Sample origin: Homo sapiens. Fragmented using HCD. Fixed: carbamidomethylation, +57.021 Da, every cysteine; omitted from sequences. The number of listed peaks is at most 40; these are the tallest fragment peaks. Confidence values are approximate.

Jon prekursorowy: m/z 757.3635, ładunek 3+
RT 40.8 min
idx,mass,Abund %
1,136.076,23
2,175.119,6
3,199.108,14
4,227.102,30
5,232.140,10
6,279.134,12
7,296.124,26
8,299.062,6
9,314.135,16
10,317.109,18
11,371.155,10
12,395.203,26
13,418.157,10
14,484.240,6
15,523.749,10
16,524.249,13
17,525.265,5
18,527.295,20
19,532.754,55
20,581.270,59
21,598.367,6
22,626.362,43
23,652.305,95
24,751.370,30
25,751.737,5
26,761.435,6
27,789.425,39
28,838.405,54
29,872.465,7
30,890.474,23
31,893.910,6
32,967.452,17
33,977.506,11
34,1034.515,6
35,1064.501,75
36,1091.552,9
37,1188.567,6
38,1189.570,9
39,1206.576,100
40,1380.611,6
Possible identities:
- RQLEVYTSGGDPESVAGEYGR	99%
Intensity explained: 93%; From protein: Eukaryotic translation initiation factor 3 subunit L (EIF3L, Q9Y262); Position in protein: 242-262; Observed mass: 2269.069 Da; Stretches of unproven order: R1-E4
Labelled peaks: imm Y (136.08) | y(1) (175.12) | internal-PE-CO (199.11) | internal-PE (227.10) | y(2) (232.14) | internal-PES-H2O (296.12) | internal-PES (314.14) | internal-SGGD (317.11) | y(3) (395.20) | internal-PESVA (484.24) | y(10)-H2O²⁺ (523.75) | y(4) (524.25) | b(4) (527.30) | y(10)²⁺ (532.75) | y(5) (581.27) | a(5) (598.37) | b(5) (626.36) | y(6) (652.31) | y(7) (751.37) | a(6) (761.44) | b(6) (789.43) | y(8) (838.41) | b(7)-H2O (872.47) | b(7) (890.47) | y(9) (967.45) | b(8) (977.51) | y(10) (1064.50) | b(10) (1091.55) | b(11)-H2O (1188.57) | b(11) (1206.58) | y(14) (1380.61)